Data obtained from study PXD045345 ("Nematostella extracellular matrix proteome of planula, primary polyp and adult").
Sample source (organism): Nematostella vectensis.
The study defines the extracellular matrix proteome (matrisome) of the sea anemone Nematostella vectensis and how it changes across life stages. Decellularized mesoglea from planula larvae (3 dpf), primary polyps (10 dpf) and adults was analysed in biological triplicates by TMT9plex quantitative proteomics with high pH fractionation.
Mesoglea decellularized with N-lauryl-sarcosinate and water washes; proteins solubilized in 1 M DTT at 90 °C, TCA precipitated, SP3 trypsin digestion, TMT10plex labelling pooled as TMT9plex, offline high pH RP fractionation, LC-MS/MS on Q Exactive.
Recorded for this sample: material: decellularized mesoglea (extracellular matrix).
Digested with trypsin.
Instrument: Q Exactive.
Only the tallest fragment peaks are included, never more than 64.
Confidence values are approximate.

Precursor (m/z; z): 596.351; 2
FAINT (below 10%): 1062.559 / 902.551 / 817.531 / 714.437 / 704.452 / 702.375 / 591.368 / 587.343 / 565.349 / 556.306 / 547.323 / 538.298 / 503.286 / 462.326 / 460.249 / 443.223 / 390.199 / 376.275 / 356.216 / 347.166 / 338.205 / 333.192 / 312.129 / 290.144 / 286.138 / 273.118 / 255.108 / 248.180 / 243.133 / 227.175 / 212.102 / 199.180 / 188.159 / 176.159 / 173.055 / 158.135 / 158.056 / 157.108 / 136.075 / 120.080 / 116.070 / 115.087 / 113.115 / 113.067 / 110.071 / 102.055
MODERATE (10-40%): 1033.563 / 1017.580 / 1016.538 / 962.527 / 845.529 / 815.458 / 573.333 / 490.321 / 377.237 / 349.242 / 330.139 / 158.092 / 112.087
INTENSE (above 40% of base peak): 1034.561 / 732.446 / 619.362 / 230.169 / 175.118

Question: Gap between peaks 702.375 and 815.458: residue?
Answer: Observed 113.083, residue mass 113.084, matched to leucine or isoleucine (L/I).

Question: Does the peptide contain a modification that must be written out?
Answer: Yes, record a TMT 6/10/11-plex tag on the N-terminus.

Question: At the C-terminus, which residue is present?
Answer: Arginine, i.e. R.

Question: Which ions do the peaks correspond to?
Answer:
y1 175.118
b3 619.362
whole tag 230.169
b4 732.446
b1 377.237
y7 815.458
y5 573.333
b7 1017.580
y1-NH3 158.092
b2 490.321
b5 845.529
y3-NH3 330.139
a1 349.242
immonium R-NH3 112.087
y6 702.375
y2-NH3 273.118
a3 591.368
int(LE) 243.133
y4-NH3 443.223
b6 902.551
p-H2O^2+ 587.343
y4 460.249
int(LEL) 356.216
y3 347.166
a4 704.452
immonium F 120.080
a2 462.326
immonium E 102.055
int(GD) 173.055
y2 290.144
y1-H2O 157.108
a5 817.531
y5-NH3 556.306
b4-H2O 714.437
int(LL-CO) 199.180
int(LGD) 286.138
int(LL) 227.175
int(LEL-H2O) 338.205

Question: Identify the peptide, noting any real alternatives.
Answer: (tmt)-FLELLGDR
Probability correct: 0.99

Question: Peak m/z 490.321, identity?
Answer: m/z 490.321 is identified as b2, representing the first 2 residues (FL), charge 1+.

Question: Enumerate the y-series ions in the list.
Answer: y1, y2, y3, y4, y5, y6 and y7.